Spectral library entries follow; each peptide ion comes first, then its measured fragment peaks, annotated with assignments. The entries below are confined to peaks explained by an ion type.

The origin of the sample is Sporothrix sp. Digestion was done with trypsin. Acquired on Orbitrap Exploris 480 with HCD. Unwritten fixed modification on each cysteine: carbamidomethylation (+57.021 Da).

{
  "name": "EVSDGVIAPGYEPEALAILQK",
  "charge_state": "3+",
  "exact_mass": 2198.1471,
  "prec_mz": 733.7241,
  "peak_list": [[127.087, 8, "int PG-28"], [129.102, 41, "y1-18"], [130.086, 14, "y1-17"], [136.076, 98, "imm(Y)"], [141.102, 9, "int AP-28"], [147.113, 30, "y1"], [155.081, 30, "int PG"], [157.096, 9, "int GV"], [157.134, 9, "int IA-28"], [169.097, 8, "int AP"], [185.129, 9, "int IA"], [199.108, 21, "int EP-28"], [201.123, 38, "a2"], [211.108, 7, "b2-18"], [226.119, 17, "int APG"], [227.102, 34, "int EP"], [229.118, 13, "b2"], [242.150, 13, "int LQ"], [257.162, 9, "y2-18"], [258.145, 14, "y2-17"], [260.087, 16, "int SDG"], [275.172, 16, "y2"], [298.140, 27, "b3-18"], [318.145, 26, "int PGY"], [359.155, 12, "int VSDG"], [388.255, 22, "y3"], [447.187, 53, "int PGYE"], [470.187, 19, "b5-18"], [482.264, 20, "int PEALA"], [488.195, 11, "b5"], [491.801, 48, "y9^2"], [501.341, 16, "y4"], [559.276, 13, "a6"], [569.251, 19, "b6-18"], [572.379, 26, "y5"], [587.268, 24, "b6"], [595.348, 23, "int PEALAI"], [682.338, 9, "b7-18"], [685.466, 18, "y6"], [700.353, 14, "b7"], [714.891, 18, "y13^2"], [753.381, 9, "b8-18"], [756.497, 29, "y7"], [771.390, 13, "b8"], [868.514, 7, "y8-17"], [885.545, 17, "y8"], [925.471, 10, "b10"], [982.594, 100, "y9"], [1111.646, 10, "y10"], [1331.737, 8, "y12"], [1428.782, 11, "y13"]]
}
Conf.: 99%

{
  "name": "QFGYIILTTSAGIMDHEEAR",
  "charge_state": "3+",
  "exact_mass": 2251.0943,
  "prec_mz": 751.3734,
  "peak_list": [[120.081, 37, "imm(F)"], [136.076, 100, "imm(Y)"], [175.119, 22, "y1"], [246.156, 11, "y2"], [248.139, 17, "a2"], [258.123, 8, "b2-18"], [259.108, 8, "b2-17"], [276.134, 9, "b2"], [333.156, 7, "b3"], [334.179, 14, "int GYI"], [479.194, 12, "b4-17"], [529.237, 8, "y9^2"], [591.289, 8, "b5-18"], [592.281, 8, "b5-17"], [641.300, 22, "y5"], [658.798, 8, "y12^2"], [709.317, 10, "y13^2"], [756.327, 11, "y6"], [765.863, 7, "y14^2"], [887.363, 25, "y7"], [1000.453, 9, "y8"], [1057.466, 27, "y9"], [1128.509, 16, "y10"], [1215.544, 18, "y11"], [1316.595, 12, "y12"], [1417.645, 13, "y13"]]
}
Conf.: 99%

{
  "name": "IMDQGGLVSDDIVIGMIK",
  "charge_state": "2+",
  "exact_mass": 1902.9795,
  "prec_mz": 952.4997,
  "peak_list": [[129.102, 13, "y1-18"], [130.086, 8, "y1-17"], [147.113, 20, "y1"], [171.113, 4, "int GL"], [186.088, 6, "int QG"], [213.160, 5, "int LV"], [217.137, 69, "a2"], [228.134, 9, "int GGL"], [243.108, 6, "int QGG"], [244.093, 20, "int DQ"], [245.132, 31, "b2"], [247.075, 8, "int MD"], [260.197, 17, "y2"], [270.182, 4, "int GLV"], [301.115, 9, "int DQG"], [302.154, 7, "int IGM"], [318.094, 4, "int SDD"], [327.203, 6, "int GGLV"], [356.194, 6, "int QGGL"], [358.136, 12, "int DQGG"], [360.158, 21, "b3"], [375.131, 11, "int MDQ"], [391.238, 8, "y3"], [417.164, 4, "int VSDD"], [431.177, 9, "int SDDI"], [432.153, 4, "int MDQG"], [448.259, 64, "y4"], [488.215, 5, "b4"], [545.235, 4, "b5"], [561.343, 45, "y5"], [574.266, 7, "a6"], [584.254, 6, "b6-18"], [585.228, 6, "b6-17"], [602.259, 13, "b6"], [660.413, 24, "y6"], [687.350, 9, "a7"], [697.333, 5, "b7-18"], [715.343, 9, "b7"], [763.917, 4, "y15-18^2"], [773.500, 13, "y7"], [814.413, 6, "b8"], [888.530, 13, "y8"], [1003.551, 17, "y9"], [1090.583, 100, "y10"], [1189.652, 63, "y11"], [1302.736, 14, "y12"], [1359.756, 21, "y13"], [1416.780, 41, "y14"], [1527.810, 6, "y15-17"], [1659.869, 10, "y16"]]
}
Conf.: 99%

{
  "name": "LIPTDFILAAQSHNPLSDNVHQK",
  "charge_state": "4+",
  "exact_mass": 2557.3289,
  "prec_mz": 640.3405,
  "peak_list": [[120.081, 81, "imm(F)"], [129.102, 33, "y1-18"], [130.086, 14, "y1-17"], [147.113, 35, "y1"], [199.181, 100, "a2"], [227.176, 29, "b2"], [257.163, 6, "y2-18"], [258.145, 12, "y2-17"], [275.171, 9, "y2"], [296.124, 9, "int PTD-18"], [314.134, 32, "int PTD"], [376.190, 7, "int DFI"], [412.231, 21, "y3"], [461.204, 43, "int PTDF"], [574.286, 29, "int PTDFI"], [625.344, 15, "y5"], [687.374, 15, "b6"], [688.351, 15, "y12^2"], [722.358, 10, "y6-18"], [740.368, 11, "y6"], [787.886, 16, "y14^2"], [823.406, 23, "y15^2"], [827.402, 30, "y7"], [871.447, 12, "y16-17^2"], [879.950, 27, "y16^2"], [936.498, 8, "y17^2"], [1019.536, 6, "y9-18"], [1020.538, 7, "y9-18 M+1"], [1037.540, 45, "y9"], [1118.083, 8, "y20^2"], [1151.589, 16, "y10"], [1375.697, 7, "y12"]]
}
Conf.: 99%